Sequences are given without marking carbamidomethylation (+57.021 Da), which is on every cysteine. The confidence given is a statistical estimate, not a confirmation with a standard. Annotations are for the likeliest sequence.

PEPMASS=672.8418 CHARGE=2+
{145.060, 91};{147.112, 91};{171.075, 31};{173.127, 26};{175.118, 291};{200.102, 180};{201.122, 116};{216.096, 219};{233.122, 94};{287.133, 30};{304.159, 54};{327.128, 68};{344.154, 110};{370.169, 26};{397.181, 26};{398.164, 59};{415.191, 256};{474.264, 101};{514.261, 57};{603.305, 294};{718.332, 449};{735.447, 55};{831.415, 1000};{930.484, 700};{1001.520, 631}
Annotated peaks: y1 +R at 175.118 | y2 +E at 304.159 | y4 +AV at 474.264 | y5 +E at 603.305 | y6 +D at 718.332 | y7 +I at 831.415 | y8 +V at 930.484 | y9 +A at 1001.520 | b2 +SG at 145.060 | b3 +A at 216.096 | b4 +Q at 344.154 | b5 +A at 415.191 | b6 +V at 514.261 | y2-NH3 at 287.133 | b4-NH3 at 327.128 | b5-H2O at 397.181 | b5-NH3 at 398.164 | internal AQ at 200.102
Top hit: SGAQAVIDEAVER
How sure: 0.99
PTMs: none | Formula: C55H93N17O22 | Theoretical neutral mass: 1343.6681 Da | Mass error: +0.7 ppm | Measured neutral mass: 1343.669 Da | Stretches of unproven order: S1-G2, A10-V11

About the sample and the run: The sample: organism: Homo sapiens; material: dental calculus (archaeological); extract: SP3 protein extraction, trypsin digest. Peptides were produced with trypsin as the protease. For these measurements the instrument was Q Exactive.